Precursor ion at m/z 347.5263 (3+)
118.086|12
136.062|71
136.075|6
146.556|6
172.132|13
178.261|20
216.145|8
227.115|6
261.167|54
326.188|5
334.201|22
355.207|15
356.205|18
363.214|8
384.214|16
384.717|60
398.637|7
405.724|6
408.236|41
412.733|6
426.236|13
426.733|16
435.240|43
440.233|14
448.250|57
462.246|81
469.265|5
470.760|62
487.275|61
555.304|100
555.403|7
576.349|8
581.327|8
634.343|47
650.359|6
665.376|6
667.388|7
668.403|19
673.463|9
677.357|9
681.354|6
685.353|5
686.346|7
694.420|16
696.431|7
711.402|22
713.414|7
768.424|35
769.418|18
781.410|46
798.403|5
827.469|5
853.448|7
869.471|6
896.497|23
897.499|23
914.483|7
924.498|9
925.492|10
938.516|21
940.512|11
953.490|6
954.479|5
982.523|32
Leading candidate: SRFFRGTAV
P(correct): 99%
Other possibilities: none
Modifications: none; Precursor error: +0.7 ppm; Protein match: High affinity 3',5'-cyclic-AMP phosphodiesterase 7A (PDE7A, Q13946); Species: Homo sapiens; Observed mass: 1039.557 Da; Residues whose order the peaks leave open: none
Assignments:
555.304 c4
462.246 b8++
470.760 c8++
487.275 z5
384.717 c6++
261.167 c2
634.343 z6
781.410 z7
435.240 c7++
408.236 c3
768.424 c6
711.402 c5
938.516 z8+H
356.205 c5++
426.733 b7++
118.086 y1
940.512 c8
677.357 b5-NH3
363.214 a3
216.145 a2
869.471 c7
227.115 b2-NH3
650.359 y6
469.265 z8++

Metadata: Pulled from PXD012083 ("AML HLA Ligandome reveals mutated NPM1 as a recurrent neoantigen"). The biological source of the sample is Homo sapiens. Recorded for this sample: clinical group: acute myeloid leukemia; extract: HLA-bound peptides (immunoprecipitation). The peptides were measured without protease digestion. Fragment ions were generated by EThcD.